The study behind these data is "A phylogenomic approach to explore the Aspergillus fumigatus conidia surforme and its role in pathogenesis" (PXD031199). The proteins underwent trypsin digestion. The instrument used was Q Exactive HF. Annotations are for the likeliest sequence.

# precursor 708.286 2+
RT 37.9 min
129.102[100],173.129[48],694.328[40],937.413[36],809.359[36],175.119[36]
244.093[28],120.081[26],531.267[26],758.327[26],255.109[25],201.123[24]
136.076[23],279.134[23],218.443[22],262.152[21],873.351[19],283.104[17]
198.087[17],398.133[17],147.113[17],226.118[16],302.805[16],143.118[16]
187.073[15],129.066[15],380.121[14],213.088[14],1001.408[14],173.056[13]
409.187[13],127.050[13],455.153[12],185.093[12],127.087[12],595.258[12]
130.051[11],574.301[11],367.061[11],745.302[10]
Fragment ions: 136.076 = immonium Y; 173.056 = b2; 175.119 = y1; 244.093 = b3; 262.152 = y2; 283.104 = b4-H2O; 398.133 = b5-NH3; 409.187 = y3; 455.153 = b6-NH3; 531.267 = y4-CH4SO; 595.258 = y4; 694.328 = y5-CH4SO; 758.327 = y5; 809.359 = y6-CH4SO; 873.351 = y6; 937.413 = y8-CH4SO; 1001.408 = y8
Potential peptides:
1. GDAGNGADYWM[Oxidation]SR	0.99
Molecular formula: C58H82N18O22S; Matched intensity: 44%; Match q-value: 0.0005; Precursor neutral mass: 1414.557 Da